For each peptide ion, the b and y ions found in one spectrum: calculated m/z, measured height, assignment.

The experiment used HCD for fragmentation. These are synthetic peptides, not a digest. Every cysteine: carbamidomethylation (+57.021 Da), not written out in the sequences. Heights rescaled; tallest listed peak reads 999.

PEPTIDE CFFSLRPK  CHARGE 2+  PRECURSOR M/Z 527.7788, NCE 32
Mz:147.113 rel_int:100 assignment:y1; Mz:244.166 rel_int:80 assignment:y2; Mz:308.106 rel_int:300 assignment:b2; Mz:374.229 rel_int:40 assignment:y6^2; Mz:400.267 rel_int:90 assignment:y3; Mz:406.200 rel_int:10 assignment:b6^2;
Mz:447.763 rel_int:40 assignment:y7^2; Mz:454.726 rel_int:20 assignment:b7^2; Mz:455.175 rel_int:90 assignment:b3; Mz:513.351 rel_int:100 assignment:y4; Mz:542.207 rel_int:20 assignment:b4; Mz:600.383 rel_int:460 assignment:y5;
Mz:747.451 rel_int:999 assignment:y6; Mz:811.392 rel_int:60 assignment:b6; Mz:894.520 rel_int:100 assignment:y7

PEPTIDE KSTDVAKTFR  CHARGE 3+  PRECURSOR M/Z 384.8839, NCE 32
Mz:175.119 rel_int:320 assignment:y1; Mz:216.134 rel_int:10 assignment:b2; Mz:276.169 rel_int:80 assignment:y4^2; Mz:311.687 rel_int:110 assignment:y5^2; Mz:317.182 rel_int:20 assignment:b3; Mz:322.187 rel_int:230 assignment:y2;
Mz:361.221 rel_int:150 assignment:y6^2; Mz:418.735 rel_int:150 assignment:y7^2; Mz:423.235 rel_int:999 assignment:y3; Mz:432.209 rel_int:180 assignment:b4; Mz:469.259 rel_int:140 assignment:y8^2; Mz:512.775 rel_int:260 assignment:y9^2;
Mz:531.277 rel_int:60 assignment:b5; Mz:551.330 rel_int:669 assignment:y4; Mz:602.314 rel_int:10 assignment:b6; Mz:622.367 rel_int:889 assignment:y5; Mz:721.436 rel_int:230 assignment:y6; Mz:836.462 rel_int:290 assignment:y7;
Mz:937.510 rel_int:20 assignment:y8

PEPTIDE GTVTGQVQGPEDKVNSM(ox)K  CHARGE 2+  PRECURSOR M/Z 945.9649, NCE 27
Mz:381.180 rel_int:259 assignment:y3; Mz:495.223 rel_int:370 assignment:y4; Mz:544.273 rel_int:148 assignment:b6; Mz:594.292 rel_int:296 assignment:y5; Mz:643.341 rel_int:444 assignment:b7; Mz:722.387 rel_int:222 assignment:y6;
Mz:766.872 rel_int:222 assignment:y14^2; Mz:771.400 rel_int:259 assignment:b8; Mz:817.396 rel_int:481 assignment:y15^2; Mz:866.930 rel_int:222 assignment:y16^2; Mz:1063.509 rel_int:259 assignment:y9; Mz:1120.530 rel_int:999 assignment:y10;
Mz:1248.589 rel_int:333 assignment:y11; Mz:1297.638 rel_int:148 assignment:b13; Mz:1347.657 rel_int:407 assignment:y12; Mz:1396.707 rel_int:259 assignment:b14; Mz:1510.750 rel_int:148 assignment:b15; Mz:1532.737 rel_int:185 assignment:y14

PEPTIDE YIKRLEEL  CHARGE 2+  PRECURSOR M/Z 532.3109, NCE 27
Mz:132.102 rel_int:80 assignment:y1; Mz:261.145 rel_int:50 assignment:y2; Mz:277.155 rel_int:160 assignment:b2; Mz:394.237 rel_int:170 assignment:y6^2; Mz:402.242 rel_int:70 assignment:b6^2; Mz:450.779 rel_int:210 assignment:y7^2;
Mz:466.764 rel_int:320 assignment:b7^2; Mz:561.351 rel_int:50 assignment:b4; Mz:659.372 rel_int:170 assignment:y5; Mz:674.435 rel_int:30 assignment:b5; Mz:787.467 rel_int:999 assignment:y6; Mz:803.477 rel_int:200 assignment:b6;
Mz:900.551 rel_int:150 assignment:y7; Mz:932.520 rel_int:120 assignment:b7

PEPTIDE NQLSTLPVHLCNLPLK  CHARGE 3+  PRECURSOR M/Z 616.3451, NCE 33
Mz:147.113 rel_int:170 assignment:y1; Mz:243.109 rel_int:799 assignment:b2; Mz:260.197 rel_int:40 assignment:y2; Mz:356.193 rel_int:210 assignment:b3; Mz:357.250 rel_int:370 assignment:y3; Mz:443.225 rel_int:20 assignment:b4;
Mz:470.334 rel_int:30 assignment:y4; Mz:497.779 rel_int:380 assignment:y8^2; Mz:547.313 rel_int:40 assignment:y9^2; Mz:552.314 rel_int:50 assignment:b10^2; Mz:584.377 rel_int:30 assignment:y5; Mz:595.839 rel_int:999 assignment:y10^2;
Mz:652.381 rel_int:260 assignment:y11^2; Mz:702.905 rel_int:110 assignment:y12^2; Mz:744.407 rel_int:140 assignment:y6; Mz:746.421 rel_int:460 assignment:y13^2; Mz:802.963 rel_int:260 assignment:y14^2; Mz:853.478 rel_int:10 assignment:b8;
Mz:857.491 rel_int:170 assignment:y7; Mz:994.550 rel_int:160 assignment:y8; Mz:1093.619 rel_int:40 assignment:y9; Mz:1190.671 rel_int:330 assignment:y10; Mz:1303.755 rel_int:10 assignment:y11

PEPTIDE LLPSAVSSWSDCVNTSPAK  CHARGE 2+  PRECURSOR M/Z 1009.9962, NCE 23
Mz:227.175 rel_int:20 assignment:b2; Mz:315.203 rel_int:70 assignment:y3; Mz:402.235 rel_int:40 assignment:y4; Mz:482.297 rel_int:30 assignment:b5; Mz:581.366 rel_int:90 assignment:b6; Mz:617.325 rel_int:30 assignment:y6;
Mz:668.398 rel_int:30 assignment:b7; Mz:755.430 rel_int:20 assignment:b8; Mz:876.424 rel_int:20 assignment:y8; Mz:896.912 rel_int:999 assignment:y17^2; Mz:941.509 rel_int:30 assignment:b9; Mz:953.454 rel_int:20 assignment:y18^2;
Mz:991.451 rel_int:40 assignment:y9; Mz:1028.541 rel_int:10 assignment:b10; Mz:1078.483 rel_int:90 assignment:y10; Mz:1264.563 rel_int:60 assignment:y11; Mz:1351.595 rel_int:50 assignment:y12; Mz:1402.667 rel_int:10 assignment:b13;
Mz:1438.627 rel_int:110 assignment:y13; Mz:1537.695 rel_int:30 assignment:y14

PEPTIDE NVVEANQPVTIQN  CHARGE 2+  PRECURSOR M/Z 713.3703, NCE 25
Mz:133.061 rel_int:350 assignment:y1; Mz:214.119 rel_int:849 assignment:b2; Mz:261.119 rel_int:899 assignment:y2; Mz:313.187 rel_int:500 assignment:b3; Mz:374.203 rel_int:200 assignment:y3; Mz:442.230 rel_int:200 assignment:b4;
Mz:475.251 rel_int:200 assignment:y4; Mz:513.267 rel_int:300 assignment:b5; Mz:627.310 rel_int:150 assignment:b6; Mz:671.372 rel_int:749 assignment:y6; Mz:755.368 rel_int:999 assignment:b7; Mz:799.431 rel_int:100 assignment:y7;
Mz:913.474 rel_int:100 assignment:y8; Mz:951.489 rel_int:350 assignment:b9; Mz:984.511 rel_int:50 assignment:y9; Mz:1052.537 rel_int:200 assignment:b10; Mz:1165.621 rel_int:150 assignment:b11

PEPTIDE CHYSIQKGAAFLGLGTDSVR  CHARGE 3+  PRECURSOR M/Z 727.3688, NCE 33
Mz:175.119 rel_int:100 assignment:y1; Mz:298.097 rel_int:569 assignment:b2; Mz:361.219 rel_int:210 assignment:y3; Mz:461.160 rel_int:210 assignment:b3; Mz:476.246 rel_int:40 assignment:y4; Mz:487.729 rel_int:50 assignment:b8^2;
Mz:523.248 rel_int:70 assignment:b9^2; Mz:548.192 rel_int:110 assignment:b4; Mz:558.766 rel_int:50 assignment:b10^2; Mz:577.294 rel_int:70 assignment:y5; Mz:632.301 rel_int:50 assignment:b11^2; Mz:634.315 rel_int:490 assignment:y6;
Mz:661.276 rel_int:100 assignment:b5; Mz:688.843 rel_int:20 assignment:b12^2; Mz:696.386 rel_int:40 assignment:y14^2; Mz:747.400 rel_int:180 assignment:y7; Mz:760.415 rel_int:30 assignment:y15^2; Mz:789.335 rel_int:210 assignment:b6;
Mz:804.421 rel_int:999 assignment:y8; Mz:860.473 rel_int:40 assignment:y17^2; Mz:917.505 rel_int:430 assignment:y9; Mz:942.005 rel_int:90 assignment:y18^2; Mz:974.451 rel_int:10 assignment:b8; Mz:1045.488 rel_int:40 assignment:b9;
Mz:1064.573 rel_int:270 assignment:y10; Mz:1116.526 rel_int:40 assignment:b10; Mz:1135.611 rel_int:150 assignment:y11; Mz:1206.648 rel_int:70 assignment:y12; Mz:1263.669 rel_int:170 assignment:y13; Mz:1391.764 rel_int:40 assignment:y14

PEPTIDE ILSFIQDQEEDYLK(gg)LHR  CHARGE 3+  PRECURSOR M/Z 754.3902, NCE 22
Mz:175.119 rel_int:20 assignment:y1; Mz:227.175 rel_int:180 assignment:b2; Mz:312.178 rel_int:10 assignment:y2; Mz:314.207 rel_int:40 assignment:b3; Mz:425.262 rel_int:10 assignment:y3; Mz:461.276 rel_int:30 assignment:b4;
Mz:574.360 rel_int:20 assignment:b5; Mz:722.863 rel_int:20 assignment:y10^2; Mz:780.376 rel_int:80 assignment:y11^2; Mz:844.405 rel_int:190 assignment:y12^2; Mz:900.947 rel_int:170 assignment:y13^2; Mz:974.482 rel_int:130 assignment:y14^2;
Mz:975.496 rel_int:30 assignment:b15^2; Mz:1017.998 rel_int:999 assignment:y15^2; Mz:1074.547 rel_int:100 assignment:b9

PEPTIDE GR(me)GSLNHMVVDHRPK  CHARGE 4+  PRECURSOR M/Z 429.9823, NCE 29
Mz:147.113 rel_int:90 assignment:y1; Mz:244.166 rel_int:110 assignment:y2; Mz:269.166 rel_int:999 assignment:y4^2; Mz:326.680 rel_int:30 assignment:y5^2; Mz:368.696 rel_int:549 assignment:b7^2; Mz:372.199 rel_int:100 assignment:b4;
Mz:373.534 rel_int:110 assignment:y9^3; Mz:376.214 rel_int:50 assignment:y6^2; Mz:394.201 rel_int:80 assignment:b11^3; Mz:400.267 rel_int:140 assignment:y3; Mz:411.549 rel_int:20 assignment:y10^3; Mz:434.216 rel_int:340 assignment:b8^2;
Mz:483.751 rel_int:300 assignment:b9^2; Mz:485.283 rel_int:140 assignment:b5; Mz:491.269 rel_int:200 assignment:y8^2; Mz:491.921 rel_int:20 assignment:b13^3; Mz:524.272 rel_int:30 assignment:b14^3; Mz:533.285 rel_int:30 assignment:b10^2;
Mz:537.326 rel_int:280 assignment:y4; Mz:559.798 rel_int:90 assignment:y9^2; Mz:590.798 rel_int:260 assignment:b11^2; Mz:599.326 rel_int:539 assignment:b6; Mz:616.819 rel_int:20 assignment:y10^2; Mz:652.353 rel_int:140 assignment:y5;
Mz:736.385 rel_int:100 assignment:b7; Mz:751.421 rel_int:110 assignment:y6; Mz:850.489 rel_int:20 assignment:y7